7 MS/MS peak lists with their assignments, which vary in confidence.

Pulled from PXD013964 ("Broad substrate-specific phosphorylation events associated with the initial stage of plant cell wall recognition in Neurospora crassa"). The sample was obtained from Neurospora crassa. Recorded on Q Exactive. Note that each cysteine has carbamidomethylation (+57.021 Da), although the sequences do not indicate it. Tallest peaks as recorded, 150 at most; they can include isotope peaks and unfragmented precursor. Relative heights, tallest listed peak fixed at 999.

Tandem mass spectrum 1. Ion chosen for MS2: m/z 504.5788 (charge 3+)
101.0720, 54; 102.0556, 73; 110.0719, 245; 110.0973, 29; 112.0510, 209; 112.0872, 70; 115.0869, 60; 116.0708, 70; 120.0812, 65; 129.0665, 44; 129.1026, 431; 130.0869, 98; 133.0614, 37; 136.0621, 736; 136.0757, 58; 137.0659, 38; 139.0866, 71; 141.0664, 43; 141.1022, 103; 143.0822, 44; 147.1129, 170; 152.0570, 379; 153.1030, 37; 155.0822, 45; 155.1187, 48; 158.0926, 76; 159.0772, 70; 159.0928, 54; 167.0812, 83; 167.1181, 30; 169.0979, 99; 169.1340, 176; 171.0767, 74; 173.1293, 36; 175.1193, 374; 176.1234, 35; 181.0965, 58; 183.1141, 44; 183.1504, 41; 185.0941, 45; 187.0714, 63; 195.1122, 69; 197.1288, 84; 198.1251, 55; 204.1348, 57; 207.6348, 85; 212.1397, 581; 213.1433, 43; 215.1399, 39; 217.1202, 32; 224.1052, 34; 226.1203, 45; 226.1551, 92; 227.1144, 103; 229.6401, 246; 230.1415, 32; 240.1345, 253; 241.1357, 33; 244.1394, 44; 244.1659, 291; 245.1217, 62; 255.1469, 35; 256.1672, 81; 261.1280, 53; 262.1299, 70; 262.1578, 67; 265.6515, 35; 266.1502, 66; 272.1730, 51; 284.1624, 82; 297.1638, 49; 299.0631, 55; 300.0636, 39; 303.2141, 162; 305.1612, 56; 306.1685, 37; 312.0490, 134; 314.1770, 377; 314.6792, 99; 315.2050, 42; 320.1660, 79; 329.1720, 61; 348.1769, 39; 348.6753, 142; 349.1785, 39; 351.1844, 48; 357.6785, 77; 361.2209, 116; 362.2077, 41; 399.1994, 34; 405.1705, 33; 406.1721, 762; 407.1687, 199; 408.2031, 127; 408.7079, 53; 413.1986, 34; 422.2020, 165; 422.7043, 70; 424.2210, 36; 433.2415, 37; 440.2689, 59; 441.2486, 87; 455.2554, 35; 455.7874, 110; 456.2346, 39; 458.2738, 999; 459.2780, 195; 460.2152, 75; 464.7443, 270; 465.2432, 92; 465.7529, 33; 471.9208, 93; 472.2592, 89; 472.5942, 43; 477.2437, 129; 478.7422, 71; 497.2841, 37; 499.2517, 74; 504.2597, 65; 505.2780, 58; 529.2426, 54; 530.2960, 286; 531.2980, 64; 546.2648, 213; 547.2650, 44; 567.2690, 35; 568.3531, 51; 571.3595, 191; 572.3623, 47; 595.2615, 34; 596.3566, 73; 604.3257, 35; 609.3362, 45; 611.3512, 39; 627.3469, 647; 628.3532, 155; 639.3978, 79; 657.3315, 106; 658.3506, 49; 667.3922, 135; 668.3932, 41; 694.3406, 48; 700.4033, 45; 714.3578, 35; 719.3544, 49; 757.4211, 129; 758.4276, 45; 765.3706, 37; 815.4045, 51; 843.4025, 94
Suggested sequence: SRSES(ph)KGELPVSR
Probability correct: 90%
Next best: SRS(ph)ESKGELPVSR [5%]
Mass error: +0.3 ppm | Bonds covered: 8 of 12
Assignments, taking the likeliest candidate: immonium E = 102.06; immonium R-NH3 = 112.09; y1-NH3 = 158.09; y1 = 175.12; y1 13C = 176.12; b2-NH3 = 227.11; y4²⁺ = 229.64; y4²⁺ 13C = 230.14; b2 = 244.14; y2-NH3 = 245.12; PVS-H2O internal = 266.15; PVS internal = 284.16; b6-H3PO4²⁺ = 329.17; b7-H3PO4²⁺ = 357.68; y3 = 361.22; b8-H3PO4²⁺ = 422.20; b8-H3PO4²⁺ 13C = 422.70; y4-H2O = 440.27; y4-NH3 = 441.25; y4 = 458.27; y4 13C = 459.28; b4 = 460.22; parent-H3PO4³⁺ = 471.92; parent-H3PO4³⁺ 13C = 472.26; parent-H3PO4³⁺ 13C2 = 472.59; b9-H3PO4²⁺ = 478.74; b5-H3PO4 = 529.24; y5 = 571.36; y5 13C = 572.36; b6-H3PO4 = 657.33; y6 = 700.40; b7-H3PO4 = 714.36; y7 = 757.42; y7 13C = 758.43; b8-H3PO4 = 843.40

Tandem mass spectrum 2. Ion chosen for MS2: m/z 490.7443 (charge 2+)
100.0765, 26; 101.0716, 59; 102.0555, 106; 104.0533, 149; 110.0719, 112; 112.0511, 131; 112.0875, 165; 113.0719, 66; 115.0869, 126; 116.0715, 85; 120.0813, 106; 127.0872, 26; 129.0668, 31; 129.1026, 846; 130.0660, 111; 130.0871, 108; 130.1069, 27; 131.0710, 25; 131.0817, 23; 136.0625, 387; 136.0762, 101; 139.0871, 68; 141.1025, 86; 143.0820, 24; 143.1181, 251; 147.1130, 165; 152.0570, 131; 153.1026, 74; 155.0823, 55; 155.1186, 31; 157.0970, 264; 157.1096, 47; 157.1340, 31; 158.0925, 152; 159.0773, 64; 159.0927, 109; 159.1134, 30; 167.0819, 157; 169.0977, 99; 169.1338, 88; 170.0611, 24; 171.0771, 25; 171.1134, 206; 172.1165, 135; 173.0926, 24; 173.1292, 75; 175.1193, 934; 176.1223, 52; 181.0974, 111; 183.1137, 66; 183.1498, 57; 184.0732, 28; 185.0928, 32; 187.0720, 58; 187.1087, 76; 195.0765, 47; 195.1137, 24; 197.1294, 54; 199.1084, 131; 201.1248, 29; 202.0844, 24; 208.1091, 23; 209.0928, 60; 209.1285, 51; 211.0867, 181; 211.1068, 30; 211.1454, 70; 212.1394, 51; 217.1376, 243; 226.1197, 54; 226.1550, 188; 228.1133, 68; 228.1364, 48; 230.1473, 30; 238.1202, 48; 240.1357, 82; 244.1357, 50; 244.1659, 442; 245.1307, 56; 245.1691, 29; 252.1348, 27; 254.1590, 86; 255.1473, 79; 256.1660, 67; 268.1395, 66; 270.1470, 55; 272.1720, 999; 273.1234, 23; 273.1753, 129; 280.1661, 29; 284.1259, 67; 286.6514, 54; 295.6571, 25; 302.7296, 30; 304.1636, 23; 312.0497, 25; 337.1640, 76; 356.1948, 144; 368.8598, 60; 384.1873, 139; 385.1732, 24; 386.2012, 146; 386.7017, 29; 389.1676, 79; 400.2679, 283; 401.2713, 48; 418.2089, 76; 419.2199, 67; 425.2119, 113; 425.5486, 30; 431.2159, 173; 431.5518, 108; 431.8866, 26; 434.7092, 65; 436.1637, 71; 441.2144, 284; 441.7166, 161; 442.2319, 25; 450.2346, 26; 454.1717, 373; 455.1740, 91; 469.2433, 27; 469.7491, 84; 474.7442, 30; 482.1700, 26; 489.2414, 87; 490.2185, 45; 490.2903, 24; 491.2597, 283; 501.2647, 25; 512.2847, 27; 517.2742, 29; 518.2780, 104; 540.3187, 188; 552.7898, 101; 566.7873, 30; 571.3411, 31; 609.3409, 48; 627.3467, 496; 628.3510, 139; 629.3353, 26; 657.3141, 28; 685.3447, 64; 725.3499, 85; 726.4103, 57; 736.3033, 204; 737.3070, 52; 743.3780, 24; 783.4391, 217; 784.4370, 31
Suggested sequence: VGVSGGS(ph)LPK
Probability correct: 80%
Next best: VGVS(ph)GGSLPK [15%]
Assignments, taking the likeliest candidate: a2 = 129.10; y1-NH3 = 130.09; a2 13C = 130.11; b2-H2O = 139.09; y1 = 147.11; b2 = 157.10; SGG-H2O internal = 184.07; SGG internal = 202.08; y2-H2O = 226.16; y2 = 244.17; y2 13C = 245.17; b3 = 256.17; y9²⁺ = 441.21; y9²⁺ 13C = 441.72; y6-H3PO4 = 540.32; y7-H3PO4 = 627.35; y7-H3PO4 13C = 628.35; y8-H3PO4 = 726.41; y9-H3PO4 = 783.44; y9-H3PO4 13C = 784.44

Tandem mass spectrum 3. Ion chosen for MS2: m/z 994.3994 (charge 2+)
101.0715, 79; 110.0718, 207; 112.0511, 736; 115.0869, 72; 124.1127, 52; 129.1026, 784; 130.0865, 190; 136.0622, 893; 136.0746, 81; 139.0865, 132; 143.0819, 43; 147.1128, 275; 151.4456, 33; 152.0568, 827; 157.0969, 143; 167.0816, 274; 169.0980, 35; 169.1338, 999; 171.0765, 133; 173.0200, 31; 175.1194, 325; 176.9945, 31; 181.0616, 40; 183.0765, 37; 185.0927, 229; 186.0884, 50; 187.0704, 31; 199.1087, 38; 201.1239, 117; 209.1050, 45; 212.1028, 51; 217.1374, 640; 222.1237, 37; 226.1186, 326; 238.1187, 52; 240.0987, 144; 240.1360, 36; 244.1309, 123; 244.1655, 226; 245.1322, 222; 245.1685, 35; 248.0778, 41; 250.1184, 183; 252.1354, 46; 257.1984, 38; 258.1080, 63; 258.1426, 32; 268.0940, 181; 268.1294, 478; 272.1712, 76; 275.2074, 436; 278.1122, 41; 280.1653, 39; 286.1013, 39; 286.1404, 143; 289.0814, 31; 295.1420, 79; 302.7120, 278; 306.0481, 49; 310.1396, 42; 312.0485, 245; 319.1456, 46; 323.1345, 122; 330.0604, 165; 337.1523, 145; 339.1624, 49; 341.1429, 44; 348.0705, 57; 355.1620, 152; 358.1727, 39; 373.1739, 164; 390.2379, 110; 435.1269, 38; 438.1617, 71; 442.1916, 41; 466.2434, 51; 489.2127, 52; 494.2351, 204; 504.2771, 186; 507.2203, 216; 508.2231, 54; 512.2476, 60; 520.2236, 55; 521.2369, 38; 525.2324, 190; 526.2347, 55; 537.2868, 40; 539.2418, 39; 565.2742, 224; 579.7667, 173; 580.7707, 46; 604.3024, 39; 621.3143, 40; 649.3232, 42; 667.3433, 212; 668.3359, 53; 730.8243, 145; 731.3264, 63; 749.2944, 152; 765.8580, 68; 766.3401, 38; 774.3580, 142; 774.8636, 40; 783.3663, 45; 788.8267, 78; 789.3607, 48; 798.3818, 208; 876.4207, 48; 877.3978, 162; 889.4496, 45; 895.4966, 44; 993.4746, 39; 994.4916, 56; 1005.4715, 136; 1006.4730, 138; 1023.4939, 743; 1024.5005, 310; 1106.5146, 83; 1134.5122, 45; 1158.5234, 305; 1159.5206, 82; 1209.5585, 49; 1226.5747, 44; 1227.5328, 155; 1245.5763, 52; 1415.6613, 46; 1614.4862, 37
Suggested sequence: LMPS(ph)TSST(ph)PQMYNDKK
Probability correct: 25%
Next best: LMPSTSS(ph)T(ph)PQMYNDKK [20%]; LMPSTS(ph)ST(ph)PQMYNDKK [15%]; LMPST(ph)SST(ph)PQMYNDKK [15%]
Assignments, taking the likeliest candidate: immonium Q = 101.07; y1-H2O = 129.10; y1-NH3 = 130.09; immonium Y = 136.07; y1 = 147.11; a2 = 217.14; b2 = 245.13; y2-H2O = 257.20; y2 = 275.21; NDK internal = 358.17; y3 = 390.24; y4 = 504.28; y8²⁺ = 512.25; PQMY internal = 520.22; YNDK internal = 521.24; y5 = 667.34; y5 13C = 668.34; PQMYND internal = 749.29; y6 = 798.38; y8-NH3 = 1006.47; y8 = 1023.49; y8 13C = 1024.50

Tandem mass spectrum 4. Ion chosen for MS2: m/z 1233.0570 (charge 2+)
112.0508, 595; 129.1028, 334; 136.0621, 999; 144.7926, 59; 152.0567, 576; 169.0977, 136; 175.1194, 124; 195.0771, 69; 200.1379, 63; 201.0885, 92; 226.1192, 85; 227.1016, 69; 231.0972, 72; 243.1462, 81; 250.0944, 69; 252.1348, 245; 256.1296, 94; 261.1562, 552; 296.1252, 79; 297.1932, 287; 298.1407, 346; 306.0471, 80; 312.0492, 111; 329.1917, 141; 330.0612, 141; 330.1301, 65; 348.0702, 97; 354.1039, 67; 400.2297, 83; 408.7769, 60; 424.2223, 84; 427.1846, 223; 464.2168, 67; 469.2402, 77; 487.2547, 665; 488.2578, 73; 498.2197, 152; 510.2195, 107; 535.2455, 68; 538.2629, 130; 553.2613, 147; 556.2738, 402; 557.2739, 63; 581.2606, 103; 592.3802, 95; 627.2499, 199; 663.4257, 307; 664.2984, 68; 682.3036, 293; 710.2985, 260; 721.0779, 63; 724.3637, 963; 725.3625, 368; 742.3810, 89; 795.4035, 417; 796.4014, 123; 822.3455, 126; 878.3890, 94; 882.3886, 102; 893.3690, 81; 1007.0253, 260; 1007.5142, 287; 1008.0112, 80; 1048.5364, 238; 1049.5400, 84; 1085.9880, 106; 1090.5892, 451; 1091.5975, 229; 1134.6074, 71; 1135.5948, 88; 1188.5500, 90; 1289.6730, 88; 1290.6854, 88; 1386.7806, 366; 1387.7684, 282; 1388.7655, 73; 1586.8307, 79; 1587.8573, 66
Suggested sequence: unknown

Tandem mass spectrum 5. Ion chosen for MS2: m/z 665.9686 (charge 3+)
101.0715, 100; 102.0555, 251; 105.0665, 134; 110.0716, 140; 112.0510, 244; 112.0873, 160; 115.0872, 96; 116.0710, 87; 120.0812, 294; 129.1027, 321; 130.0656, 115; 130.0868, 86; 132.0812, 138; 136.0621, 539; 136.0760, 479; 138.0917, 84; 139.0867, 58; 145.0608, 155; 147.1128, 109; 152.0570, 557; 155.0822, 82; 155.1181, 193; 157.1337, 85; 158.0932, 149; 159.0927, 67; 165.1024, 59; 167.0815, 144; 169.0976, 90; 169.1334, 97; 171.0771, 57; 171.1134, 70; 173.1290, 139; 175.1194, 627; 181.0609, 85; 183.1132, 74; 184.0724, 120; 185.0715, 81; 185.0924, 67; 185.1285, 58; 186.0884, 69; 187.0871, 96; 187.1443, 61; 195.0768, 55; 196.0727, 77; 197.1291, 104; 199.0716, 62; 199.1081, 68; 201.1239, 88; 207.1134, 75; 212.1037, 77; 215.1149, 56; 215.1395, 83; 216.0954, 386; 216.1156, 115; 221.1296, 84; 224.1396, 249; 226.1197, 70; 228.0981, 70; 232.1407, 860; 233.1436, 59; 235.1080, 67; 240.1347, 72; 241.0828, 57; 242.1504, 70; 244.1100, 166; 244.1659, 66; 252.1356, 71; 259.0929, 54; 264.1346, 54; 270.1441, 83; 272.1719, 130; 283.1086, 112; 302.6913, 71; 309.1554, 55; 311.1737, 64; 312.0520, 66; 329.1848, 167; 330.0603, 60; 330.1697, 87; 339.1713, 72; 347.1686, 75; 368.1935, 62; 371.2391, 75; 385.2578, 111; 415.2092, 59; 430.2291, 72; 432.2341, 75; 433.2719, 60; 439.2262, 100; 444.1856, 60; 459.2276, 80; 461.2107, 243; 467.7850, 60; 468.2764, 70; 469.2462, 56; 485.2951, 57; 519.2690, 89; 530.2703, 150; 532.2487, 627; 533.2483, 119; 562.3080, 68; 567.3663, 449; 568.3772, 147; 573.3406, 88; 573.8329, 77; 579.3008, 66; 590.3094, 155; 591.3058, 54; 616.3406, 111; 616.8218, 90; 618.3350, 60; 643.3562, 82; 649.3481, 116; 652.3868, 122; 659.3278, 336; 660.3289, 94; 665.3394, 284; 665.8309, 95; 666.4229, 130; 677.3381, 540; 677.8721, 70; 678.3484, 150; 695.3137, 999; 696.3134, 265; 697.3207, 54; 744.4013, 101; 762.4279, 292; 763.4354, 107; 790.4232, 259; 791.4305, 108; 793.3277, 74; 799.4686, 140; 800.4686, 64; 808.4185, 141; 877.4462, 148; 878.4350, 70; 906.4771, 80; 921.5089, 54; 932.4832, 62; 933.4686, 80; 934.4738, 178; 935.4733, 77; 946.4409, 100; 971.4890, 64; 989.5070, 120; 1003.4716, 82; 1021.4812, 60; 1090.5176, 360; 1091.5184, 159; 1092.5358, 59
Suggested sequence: RFQSASISGSS(ph)IYANDGR
Probability correct: 50%
Next best: RFQSASISGS(ph)SIYANDGR [45%]
Assignments, taking the likeliest candidate: immonium Q = 101.07; immonium R-NH3 = 112.09; immonium F = 120.08; immonium Y = 136.08; SG internal = 145.06; y1-NH3 = 158.09; SI-CO internal = 173.13; y1 = 175.12; SI-H2O internal = 183.11; AN internal = 186.09; SI internal = 201.12; YA-CO internal = 207.11; y2-NH3 = 215.11; QS internal = 216.10; y2 = 232.14; y2 13C = 233.14; YA internal = 235.11; b6-H2O²⁺ = 330.17; b6²⁺ = 339.17; y3 = 347.17; b3-NH3 = 415.21; b8-H2O²⁺ = 430.23; b3 = 432.23; b8²⁺ = 439.23; y4-NH3 = 444.19; b9-NH3²⁺ = 459.23; y4 = 461.21; b4 = 519.27; y5 = 532.25; y5 13C = 533.25; a5 = 562.31; b5 = 590.31; b5 13C = 591.31; a6 = 649.35; b6-H2O = 659.33; b6-H2O 13C = 660.33; b6 = 677.34; b6 13C = 678.35; y6 = 695.31; y6 13C = 696.31; y6 13C2 = 697.32; a7 = 762.43; a7 13C = 763.44; b7 = 790.42; b7 13C = 791.43; b8 = 877.45; b8 13C = 878.44; a9 = 906.48; b9 = 934.47; b9 13C = 935.47

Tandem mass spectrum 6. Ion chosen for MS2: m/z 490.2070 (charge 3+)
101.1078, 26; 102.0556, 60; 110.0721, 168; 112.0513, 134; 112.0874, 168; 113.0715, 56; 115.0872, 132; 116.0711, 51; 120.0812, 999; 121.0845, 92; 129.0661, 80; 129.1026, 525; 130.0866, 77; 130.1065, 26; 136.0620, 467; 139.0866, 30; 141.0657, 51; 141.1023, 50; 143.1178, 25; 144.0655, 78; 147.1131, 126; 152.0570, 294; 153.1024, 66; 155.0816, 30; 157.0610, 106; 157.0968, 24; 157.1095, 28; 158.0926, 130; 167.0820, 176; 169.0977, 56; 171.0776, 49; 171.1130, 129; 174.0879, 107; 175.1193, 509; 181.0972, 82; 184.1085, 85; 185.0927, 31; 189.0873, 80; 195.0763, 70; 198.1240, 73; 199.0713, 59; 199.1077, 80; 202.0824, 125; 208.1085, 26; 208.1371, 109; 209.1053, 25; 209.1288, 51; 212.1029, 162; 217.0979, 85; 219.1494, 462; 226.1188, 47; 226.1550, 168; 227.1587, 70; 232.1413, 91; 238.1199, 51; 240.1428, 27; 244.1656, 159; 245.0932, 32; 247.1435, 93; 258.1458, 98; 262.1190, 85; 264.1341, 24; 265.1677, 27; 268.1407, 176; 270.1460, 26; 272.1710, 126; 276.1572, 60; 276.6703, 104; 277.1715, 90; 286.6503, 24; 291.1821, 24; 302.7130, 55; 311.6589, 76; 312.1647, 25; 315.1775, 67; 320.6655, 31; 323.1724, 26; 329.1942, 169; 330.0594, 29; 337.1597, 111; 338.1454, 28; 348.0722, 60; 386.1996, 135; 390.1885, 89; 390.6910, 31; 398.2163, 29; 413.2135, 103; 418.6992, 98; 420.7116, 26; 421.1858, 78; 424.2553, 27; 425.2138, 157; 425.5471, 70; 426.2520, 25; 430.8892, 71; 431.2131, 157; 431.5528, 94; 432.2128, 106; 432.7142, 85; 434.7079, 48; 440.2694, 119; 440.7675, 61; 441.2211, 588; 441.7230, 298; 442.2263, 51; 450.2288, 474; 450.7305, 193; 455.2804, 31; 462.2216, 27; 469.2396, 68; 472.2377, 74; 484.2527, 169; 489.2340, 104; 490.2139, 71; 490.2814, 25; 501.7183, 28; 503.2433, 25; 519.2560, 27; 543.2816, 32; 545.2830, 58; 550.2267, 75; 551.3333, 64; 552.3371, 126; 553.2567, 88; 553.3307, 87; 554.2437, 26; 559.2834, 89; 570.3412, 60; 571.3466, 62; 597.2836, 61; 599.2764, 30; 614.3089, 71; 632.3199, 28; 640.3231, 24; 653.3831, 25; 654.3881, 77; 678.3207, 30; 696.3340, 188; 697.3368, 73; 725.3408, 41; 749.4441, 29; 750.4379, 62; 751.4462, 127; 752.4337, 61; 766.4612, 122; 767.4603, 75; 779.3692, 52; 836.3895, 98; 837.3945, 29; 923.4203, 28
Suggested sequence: VFNSSGT(ph)PDAHEK
Probability correct: 98%
Mass error: -2.7 ppm | Bonds covered: 7 of 12
Assignments: immonium K = 101.11; immonium E = 102.06; immonium H = 110.07; immonium F = 120.08; immonium F 13C = 121.08; y1-H2O = 129.10; y1-NH3 = 130.09; y1-H2O 13C = 130.11; y1 = 147.11; a2 = 219.15; b2 = 247.14; y2-H2O = 258.15; y2 = 276.16; AHE internal = 338.15; y7-H3PO4²⁺ = 390.19; y7-H3PO4²⁺ 13C = 390.69; y3 = 413.21; y8-H3PO4²⁺ = 418.70; PDAH internal = 421.19; y9-H3PO4²⁺ = 462.22; y4 = 484.25; parent³⁺ = 490.21; PDAHE internal = 550.23; y5 = 599.28; y6-H2O = 678.32; y6 = 696.33; y6 13C = 697.34; y7-H3PO4 = 779.37; y8-H3PO4 = 836.39; y8-H3PO4 13C = 837.39; y9-H3PO4 = 923.42

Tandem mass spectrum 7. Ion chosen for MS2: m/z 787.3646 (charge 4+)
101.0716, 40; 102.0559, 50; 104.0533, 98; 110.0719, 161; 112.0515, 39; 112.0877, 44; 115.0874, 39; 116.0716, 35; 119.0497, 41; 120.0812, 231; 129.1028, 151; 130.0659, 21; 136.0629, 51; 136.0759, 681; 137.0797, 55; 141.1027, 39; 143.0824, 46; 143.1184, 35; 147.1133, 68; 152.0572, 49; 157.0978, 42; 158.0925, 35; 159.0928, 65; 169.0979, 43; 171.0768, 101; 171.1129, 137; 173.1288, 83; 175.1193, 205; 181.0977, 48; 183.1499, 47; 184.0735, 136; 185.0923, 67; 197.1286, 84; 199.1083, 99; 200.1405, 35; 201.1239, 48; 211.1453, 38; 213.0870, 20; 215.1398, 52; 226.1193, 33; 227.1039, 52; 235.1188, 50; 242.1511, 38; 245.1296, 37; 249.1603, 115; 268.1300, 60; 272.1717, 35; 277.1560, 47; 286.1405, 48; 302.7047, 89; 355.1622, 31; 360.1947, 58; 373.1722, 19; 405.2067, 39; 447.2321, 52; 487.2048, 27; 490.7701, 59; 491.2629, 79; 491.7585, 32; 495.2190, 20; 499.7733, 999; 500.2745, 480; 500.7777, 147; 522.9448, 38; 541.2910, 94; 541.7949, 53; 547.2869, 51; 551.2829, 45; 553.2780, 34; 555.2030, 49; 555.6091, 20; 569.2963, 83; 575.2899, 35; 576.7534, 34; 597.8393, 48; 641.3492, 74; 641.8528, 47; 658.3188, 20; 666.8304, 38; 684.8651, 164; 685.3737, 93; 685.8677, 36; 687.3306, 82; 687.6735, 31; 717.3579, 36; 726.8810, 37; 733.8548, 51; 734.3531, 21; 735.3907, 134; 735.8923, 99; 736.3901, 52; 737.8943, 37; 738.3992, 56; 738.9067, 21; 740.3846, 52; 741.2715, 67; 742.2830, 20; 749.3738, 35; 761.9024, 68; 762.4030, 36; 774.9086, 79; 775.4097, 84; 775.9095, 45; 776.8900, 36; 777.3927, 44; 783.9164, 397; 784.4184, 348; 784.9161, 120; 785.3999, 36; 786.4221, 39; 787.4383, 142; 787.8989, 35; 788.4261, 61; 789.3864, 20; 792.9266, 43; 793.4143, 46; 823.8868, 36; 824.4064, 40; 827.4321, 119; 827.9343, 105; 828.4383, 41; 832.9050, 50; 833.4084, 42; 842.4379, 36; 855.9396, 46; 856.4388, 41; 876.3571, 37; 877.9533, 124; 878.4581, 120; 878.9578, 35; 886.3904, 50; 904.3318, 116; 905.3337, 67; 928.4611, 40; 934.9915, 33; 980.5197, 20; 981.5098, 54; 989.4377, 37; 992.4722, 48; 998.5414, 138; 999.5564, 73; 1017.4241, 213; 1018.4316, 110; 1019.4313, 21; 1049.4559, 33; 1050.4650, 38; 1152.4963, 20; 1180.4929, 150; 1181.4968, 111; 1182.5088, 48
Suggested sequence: no confident match